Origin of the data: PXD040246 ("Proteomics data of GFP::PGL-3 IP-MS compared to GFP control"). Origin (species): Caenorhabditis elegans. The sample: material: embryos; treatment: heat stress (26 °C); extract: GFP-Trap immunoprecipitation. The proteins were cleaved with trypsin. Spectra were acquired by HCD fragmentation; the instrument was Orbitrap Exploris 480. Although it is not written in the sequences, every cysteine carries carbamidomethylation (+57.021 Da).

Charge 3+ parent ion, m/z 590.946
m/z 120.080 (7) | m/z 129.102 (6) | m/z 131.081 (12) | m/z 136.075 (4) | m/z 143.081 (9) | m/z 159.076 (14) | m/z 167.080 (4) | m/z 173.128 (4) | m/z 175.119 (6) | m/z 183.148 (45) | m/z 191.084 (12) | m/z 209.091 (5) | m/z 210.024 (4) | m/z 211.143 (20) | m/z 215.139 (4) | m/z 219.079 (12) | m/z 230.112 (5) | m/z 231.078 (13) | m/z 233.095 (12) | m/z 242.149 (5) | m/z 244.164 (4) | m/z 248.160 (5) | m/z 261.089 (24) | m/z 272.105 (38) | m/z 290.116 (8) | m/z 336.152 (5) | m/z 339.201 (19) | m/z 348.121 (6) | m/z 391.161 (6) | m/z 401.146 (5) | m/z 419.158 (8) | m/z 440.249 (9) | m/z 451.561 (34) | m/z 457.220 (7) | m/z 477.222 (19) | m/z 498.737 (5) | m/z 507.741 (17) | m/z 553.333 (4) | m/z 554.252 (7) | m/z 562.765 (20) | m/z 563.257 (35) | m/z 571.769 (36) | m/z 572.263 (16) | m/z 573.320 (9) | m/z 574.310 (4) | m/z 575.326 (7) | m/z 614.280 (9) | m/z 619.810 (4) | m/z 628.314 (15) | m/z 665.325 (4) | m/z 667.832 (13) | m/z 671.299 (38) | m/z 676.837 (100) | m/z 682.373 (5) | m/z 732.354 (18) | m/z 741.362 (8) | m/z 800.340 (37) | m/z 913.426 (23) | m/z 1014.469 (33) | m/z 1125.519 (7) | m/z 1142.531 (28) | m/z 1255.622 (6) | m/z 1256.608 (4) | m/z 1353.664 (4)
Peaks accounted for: {"175.12": "y1+", "477.22": "y5+", "614.28": "y6+", "671.30": "y7+", "336.15": "y7++", "800.34": "y8+", "913.43": "y9+", "457.22": "y9++", "1014.47": "y10+", "507.74": "y10++", "1142.53": "y11+", "571.77": "y11++", "1255.62": "y12+", "628.31": "y12++", "676.84": "y13++", "741.36": "y14++", "159.08": "b2+", "290.12": "b3+", "419.16": "b4+", "498.74": "y10-H2O++", "1125.52": "y11-NH3+", "562.77": "y11-H2O++", "563.26": "y11-NH3++", "667.83": "y13-H2O++", "732.35": "y14-H2O++", "272.11": "b3-H2O+", "401.15": "b4-H2O+", "131.08": "a2+", "391.16": "a4+", "183.15": "internal PI-CO", "191.08": "internal SM-CO", "211.14": "internal PI", "215.14": "internal TL", "219.08": "internal SM", "230.11": "internal QT", "233.10": "internal ME-CO", "242.15": "internal IQ", "261.09": "internal ME", "339.20": "internal PIQ", "348.12": "internal SME", "440.25": "internal PIQT", "553.33": "internal PIQTL", "682.37": "internal PIQTLE"}
Shortlist:
1. ASMEPIQTLEGHGGMGR: 0.99
Modifications: none; Calculated monoisotopic mass: 1769.8189 Da; Intensity explained: 83%; Bond coverage: 12 of 16; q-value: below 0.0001; From protein: Coronin-7 (pod-1, K8ESK9); Residues: 246-262; Organism: Caenorhabditis elegans; Order taken from the database: A1-S2, G13-G16